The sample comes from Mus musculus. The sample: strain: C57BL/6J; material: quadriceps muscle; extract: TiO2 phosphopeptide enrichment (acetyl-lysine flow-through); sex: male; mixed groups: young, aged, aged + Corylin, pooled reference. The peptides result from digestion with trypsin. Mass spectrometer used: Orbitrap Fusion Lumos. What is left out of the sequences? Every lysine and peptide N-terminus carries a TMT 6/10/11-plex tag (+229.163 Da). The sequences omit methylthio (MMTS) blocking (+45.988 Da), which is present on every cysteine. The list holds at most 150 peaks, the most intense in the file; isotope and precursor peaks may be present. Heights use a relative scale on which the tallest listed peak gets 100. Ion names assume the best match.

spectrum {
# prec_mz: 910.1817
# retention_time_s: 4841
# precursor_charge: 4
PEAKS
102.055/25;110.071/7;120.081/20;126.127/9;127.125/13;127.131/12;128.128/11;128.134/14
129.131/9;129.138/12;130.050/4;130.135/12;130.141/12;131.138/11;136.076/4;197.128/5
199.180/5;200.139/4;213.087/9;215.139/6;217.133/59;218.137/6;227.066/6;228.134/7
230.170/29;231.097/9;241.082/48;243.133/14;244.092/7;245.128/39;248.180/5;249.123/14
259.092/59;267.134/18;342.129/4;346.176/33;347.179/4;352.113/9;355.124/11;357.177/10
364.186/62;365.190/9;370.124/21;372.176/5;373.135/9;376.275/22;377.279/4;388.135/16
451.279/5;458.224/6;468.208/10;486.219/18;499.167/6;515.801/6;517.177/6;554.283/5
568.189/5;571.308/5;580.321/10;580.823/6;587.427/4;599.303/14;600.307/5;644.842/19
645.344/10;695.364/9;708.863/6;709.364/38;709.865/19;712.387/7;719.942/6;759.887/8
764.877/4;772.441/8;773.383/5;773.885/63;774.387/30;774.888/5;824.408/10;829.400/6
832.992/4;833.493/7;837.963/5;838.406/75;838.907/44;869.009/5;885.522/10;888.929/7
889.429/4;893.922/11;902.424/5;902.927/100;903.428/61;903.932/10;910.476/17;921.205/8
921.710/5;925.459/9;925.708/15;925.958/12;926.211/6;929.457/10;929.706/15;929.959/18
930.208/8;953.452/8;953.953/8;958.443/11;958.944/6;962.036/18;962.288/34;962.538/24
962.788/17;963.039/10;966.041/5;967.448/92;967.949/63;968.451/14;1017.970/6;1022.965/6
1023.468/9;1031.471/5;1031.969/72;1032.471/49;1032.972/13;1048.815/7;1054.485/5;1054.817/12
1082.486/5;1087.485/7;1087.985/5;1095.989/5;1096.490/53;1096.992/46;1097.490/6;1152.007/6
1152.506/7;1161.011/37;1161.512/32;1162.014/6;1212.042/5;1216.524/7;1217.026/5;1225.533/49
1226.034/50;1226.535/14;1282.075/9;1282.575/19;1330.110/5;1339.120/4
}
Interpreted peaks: 267.13 [y2]; 364.19 [y3]; 587.43 [b1]; 451.28 [b4 2+]; 515.80 [b5 2+]; 580.32 [b6 2+]; 644.84 [b7 2+]; 709.36 [b8 2+]; 773.89 [b9 2+]; 838.41 [b10 2+]; 902.93 [b11 2+]; 967.45 [b12 2+]; 1031.97 [b13 2+]; 1096.49 [b14 2+]; 1161.01 [b15 2+]; 1225.53 [b16 2+]; 1282.08 [b17 2+]; 102.06 [y1-H2O]; 249.12 [y2-H2O]; 346.18 [y3-H2O]; 764.88 [b9-H2O 2+]; 829.40 [b10-H2O 2+]; 893.92 [b11-H2O 2+]; 958.44 [b12-H2O 2+]; 1022.97 [b13-H2O 2+]; 1087.49 [b14-H2O 2+]; 1152.01 [b15-H2O 2+]; 1216.52 [b16-H2O 2+]; 1330.11 [b18-NH3 2+]; 200.14 [internal-NL-CO]; 215.14 [internal-EI-CO]; 217.13 [internal-PF-CO]; 228.13 [internal-NL]; 231.10 [internal-EE-CO]; 241.08 [internal-EE-H2O]; 243.13 [internal-EI]; 244.09 [internal-EN]; 245.13 [internal-PF]; 259.09 [internal-EE]; 355.12 [internal-EEN-H2O]; 357.18 [internal-ENL]; 370.12 [internal-EEE-H2O]; 372.18 [internal-EEI]; 373.14 [internal-EEN]; 388.14 [internal-EEE]; 486.22 [internal-LEEN]; 517.18 [internal-EEEE]; 120.08 [imm(F)]; 230.17 [whole tag]; 126.13 [reporter]; 127.13 [reporter]; 127.13 [reporter]; 128.13 [reporter]; 128.13 [reporter]; 129.13 [reporter]; 129.14 [reporter]; 130.14 [reporter]; 130.14 [reporter]; 131.14 [reporter]; 218.14 [internal-PF-CO iso1]; 347.18 [y3-H2O iso1]; 365.19 [y3 iso1]; 580.82 [b6 2+ iso1]; 645.34 [b7 2+ iso1]; 709.87 [b8 2+ iso1]; 774.39 [b9 2+ iso1]; 774.89 [b9 2+ iso2]; 838.91 [b10 2+ iso1]; 903.43 [b11 2+ iso1]; 903.93 [b11 2+ iso2]; 958.94 [b12-H2O 2+ iso1]; 967.95 [b12 2+ iso1]; 968.45 [b12 2+ iso2]; 1023.47 [b13-H2O 2+ iso1]; 1032.47 [b13 2+ iso1]; 1032.97 [b13 2+ iso2]; 1087.99 [b14-H2O 2+ iso1]; 1096.99 [b14 2+ iso1]; 1097.49 [b14 2+ iso2]; 1152.51 [b15-H2O 2+ iso1]; 1161.51 [b15 2+ iso1]; 1162.01 [b15 2+ iso2]; 1217.03 [b16-H2O 2+ iso1]; 1226.03 [b16 2+ iso1]; 1226.54 [b16 2+ iso2]; 1282.58 [b17 2+ iso1]
Best hit: KQGEEEEEEEEEEEEEILEENLLPFT (firm, 99%)
PTMs: only the fixed ones; Chemical formula: C150[13C]8H243N31[15N]2O64; Calculated monoisotopic mass: 3636.6984 Da; Precursor mass error: -0.2 ppm; Matched intensity: 78%; Backbone bonds with an ion: 17 of 25; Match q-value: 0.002; Taxon: Mus musculus; Measured neutral mass: 3636.698 Da; Termini: one end was not made by the enzyme; Order not fixed by the main ion series: Q2-E4, L18-L23, F25-T26